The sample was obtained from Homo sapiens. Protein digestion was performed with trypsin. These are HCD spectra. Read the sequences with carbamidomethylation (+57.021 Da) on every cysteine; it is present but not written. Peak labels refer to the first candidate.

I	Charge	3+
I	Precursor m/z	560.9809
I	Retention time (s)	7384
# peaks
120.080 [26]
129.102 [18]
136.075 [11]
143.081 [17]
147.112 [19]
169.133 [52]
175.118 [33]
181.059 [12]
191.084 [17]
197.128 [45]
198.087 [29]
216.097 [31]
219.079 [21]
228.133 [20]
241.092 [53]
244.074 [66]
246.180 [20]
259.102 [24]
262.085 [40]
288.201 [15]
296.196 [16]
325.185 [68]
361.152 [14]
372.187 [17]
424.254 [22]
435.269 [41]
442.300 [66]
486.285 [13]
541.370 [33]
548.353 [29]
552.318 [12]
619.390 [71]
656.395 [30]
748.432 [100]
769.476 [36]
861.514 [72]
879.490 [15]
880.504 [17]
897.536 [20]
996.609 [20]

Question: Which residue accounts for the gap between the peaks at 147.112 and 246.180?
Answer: The two peaks differ by 99.068; this matches valine (V), residue mass 99.068.

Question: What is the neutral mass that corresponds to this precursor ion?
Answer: In daltons, 1679.921, from (m/z − 1.00728) × 3.

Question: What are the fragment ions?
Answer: [(325.185, "internal-PVQ"), (442.300, "y4"), (244.074, "b2-H2O"), (262.085, "b2"), (769.476, "y7"), (541.370, "y5"), (656.395, "y6"), (424.254, "internal-VPVQ"), (246.180, "y2"), (897.536, "y8"), (996.609, "y9"), (147.112, "y1"), (129.102, "y1-H2O"), (880.504, "y8-NH3"), (296.196, "internal-VPV"), (361.152, "b3")]

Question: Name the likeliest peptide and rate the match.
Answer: (carb)-SMVPVQVQLDVPVVK, probability 99%

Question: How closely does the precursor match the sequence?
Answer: Expected m/z 560.9833; deviation -4.3 ppm.